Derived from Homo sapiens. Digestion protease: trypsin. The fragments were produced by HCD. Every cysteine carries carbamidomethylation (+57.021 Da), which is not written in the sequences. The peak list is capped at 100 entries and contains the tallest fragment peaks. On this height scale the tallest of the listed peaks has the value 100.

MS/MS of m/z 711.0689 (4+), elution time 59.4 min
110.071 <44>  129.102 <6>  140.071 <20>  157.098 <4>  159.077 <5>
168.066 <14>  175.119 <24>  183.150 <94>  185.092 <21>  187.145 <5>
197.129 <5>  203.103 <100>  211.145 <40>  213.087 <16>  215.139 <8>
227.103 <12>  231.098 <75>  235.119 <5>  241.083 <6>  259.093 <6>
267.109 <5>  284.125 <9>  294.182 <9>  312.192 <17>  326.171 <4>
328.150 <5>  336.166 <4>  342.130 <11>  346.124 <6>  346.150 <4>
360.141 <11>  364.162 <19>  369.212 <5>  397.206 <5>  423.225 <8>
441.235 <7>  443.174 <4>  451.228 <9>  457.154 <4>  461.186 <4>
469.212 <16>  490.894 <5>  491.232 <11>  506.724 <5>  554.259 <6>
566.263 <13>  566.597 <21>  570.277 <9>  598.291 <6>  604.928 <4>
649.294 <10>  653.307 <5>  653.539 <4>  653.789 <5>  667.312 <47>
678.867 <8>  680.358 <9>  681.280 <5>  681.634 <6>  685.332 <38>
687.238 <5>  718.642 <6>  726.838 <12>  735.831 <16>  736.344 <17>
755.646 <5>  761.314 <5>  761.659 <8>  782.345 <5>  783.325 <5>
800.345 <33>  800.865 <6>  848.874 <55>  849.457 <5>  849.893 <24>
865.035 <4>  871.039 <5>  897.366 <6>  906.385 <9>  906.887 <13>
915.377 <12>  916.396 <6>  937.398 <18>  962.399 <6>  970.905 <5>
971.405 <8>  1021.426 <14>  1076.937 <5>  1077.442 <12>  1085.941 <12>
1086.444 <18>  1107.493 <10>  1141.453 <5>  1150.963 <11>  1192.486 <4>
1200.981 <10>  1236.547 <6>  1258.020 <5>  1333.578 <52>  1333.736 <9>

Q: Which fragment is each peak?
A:
m/z 203.103: a2
m/z 183.150: internal-PL-CO
m/z 231.098: b2
m/z 848.874: y14(2+)
m/z 667.312: y11(2+)
m/z 110.071: immonium H
m/z 211.145: internal-PL
m/z 685.332: y5
m/z 800.345: y6
m/z 175.119: y1
m/z 566.597: y14(3+)+i
m/z 364.162: internal-PEH
m/z 937.398: y7
m/z 312.192: internal-PLT
m/z 735.831: y12(2+)
m/z 469.212: y7(2+)
m/z 213.087: b2-H2O
m/z 1021.426: y17(2+)
m/z 906.887: y15(2+)+i
m/z 566.263: y14(3+)
m/z 726.838: y12-H2O(2+)
m/z 1077.442: y18-NH3(2+)
m/z 227.103: internal-EP
m/z 342.130: internal-EDP
m/z 360.141: internal-TEE
m/z 649.294: internal-PEGIHD
m/z 906.385: y15(2+)
m/z 451.228: y3
m/z 294.182: internal-PLT-H2O
m/z 284.125: internal-PEG
m/z 570.277: internal-PLTEE
m/z 971.405: y16(2+)+i
m/z 423.225: b4-H2O
m/z 215.139: internal-LT
m/z 441.235: b4
m/z 1236.547: y10
m/z 346.124: internal-TED
m/z 962.399: y16-NH3(2+)
m/z 259.093: internal-EE
m/z 241.083: internal-EE-H2O
m/z 554.259: y9(2+)
m/z 598.291: y4
m/z 328.150: b3
m/z 397.206: internal-PEGI
m/z 490.894: y12(3+)
m/z 653.789: y22(4+)+i
m/z 187.145: internal-LT-CO
m/z 653.307: b6-H2O
m/z 197.129: internal-LT-H2O
m/z 235.119: internal-HP
m/z 1076.937: y18-H2O(2+)
m/z 871.039: y22(3+)
m/z 267.109: internal-EH
m/z 783.325: y6-NH3
m/z 970.905: y16(2+)
m/z 782.345: b7-H2O
m/z 346.150: internal-PEH-H2O
m/z 443.174: internal-TEDP
m/z 461.186: internal-TEET
m/z 1192.486: y20-NH3(2+)
m/z 653.539: y22(4+)

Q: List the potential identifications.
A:
  TEPLTEETEDPEHPEGIHDSFFER: 99%